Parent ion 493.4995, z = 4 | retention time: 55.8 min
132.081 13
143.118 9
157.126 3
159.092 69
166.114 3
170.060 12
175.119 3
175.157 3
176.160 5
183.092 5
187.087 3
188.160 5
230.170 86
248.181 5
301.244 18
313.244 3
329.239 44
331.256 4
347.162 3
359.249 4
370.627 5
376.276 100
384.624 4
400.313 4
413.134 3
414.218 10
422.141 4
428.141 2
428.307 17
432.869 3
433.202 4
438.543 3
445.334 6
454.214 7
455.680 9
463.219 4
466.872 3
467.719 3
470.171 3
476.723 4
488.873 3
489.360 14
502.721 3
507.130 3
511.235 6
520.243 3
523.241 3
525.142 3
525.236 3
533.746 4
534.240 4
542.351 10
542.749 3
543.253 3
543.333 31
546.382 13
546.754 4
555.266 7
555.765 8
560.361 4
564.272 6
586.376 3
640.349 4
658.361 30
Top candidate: (+229.16)-VVDDWANDGWGLK(+229.16) plus a potassium ion in place of a proton (+37.956 Da), site not determined
Estimated confidence: very likely
Runners-up: nothing close
Taxon: Mus musculus | Observed mass: 1969.969 Da
Marked peaks:
159.09,imm. W
230.17,tag ion
301.24,a1
329.24,b1
359.25,y1-17
376.28,y1
400.31,a2
428.31,b2
463.22,y6-17^2+
489.36,y2
520.24,y7-17^2+
543.33,b3
546.38,y3
555.27,y8-18^2+
555.77,y8-17^2+
564.27,y8^2+
640.35,b4-18
658.36,b4

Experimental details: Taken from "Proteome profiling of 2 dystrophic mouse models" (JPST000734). The sample originates from Mus musculus. Sample details: strain: C57BL/6 background; material: tibialis anterior muscle; health: mixed: healthy and Duchenne muscular dystrophy models; multiplexed genotypes: wild type, mdx, mdx52 (3 mice each); fraction: IEF fraction 13. Digestion was done with trypsin. Fragmentation: HCD; instrument: Q Exactive.